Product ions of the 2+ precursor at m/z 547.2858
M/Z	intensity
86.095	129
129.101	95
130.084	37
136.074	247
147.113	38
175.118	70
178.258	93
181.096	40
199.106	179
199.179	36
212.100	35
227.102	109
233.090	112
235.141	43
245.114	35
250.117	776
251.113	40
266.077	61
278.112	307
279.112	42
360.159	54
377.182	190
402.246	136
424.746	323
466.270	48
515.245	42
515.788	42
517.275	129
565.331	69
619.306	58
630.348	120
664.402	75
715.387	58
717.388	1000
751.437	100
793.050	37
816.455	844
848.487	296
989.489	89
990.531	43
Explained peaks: 175.118 (y1 +R); 402.246 (y3 +IN); 517.275 (y4 +D); 630.348 (y5 +I); 717.388 (y6 +S); 816.455 (y7 +V); 278.112 (b2 +NY); 377.182 (b3 +V); 360.159 (b3-NH3); 250.117 (a2); 86.095 (Imm-L/I); 136.074 (Imm-Y)
Best hit: NYVSIDINR
Probability: 0.99
Alternative assignments: n/a
Modifications: none
Precursor mass error: +0.6 ppm
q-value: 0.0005
Measured neutral mass: 1092.557 Da
Order not fixed by the main ion series: N1-Y2, I7-N8

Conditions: Experimental condition: organism: Saccharomyces cerevisiae. Digested with trypsin. Fragmentation by HCD.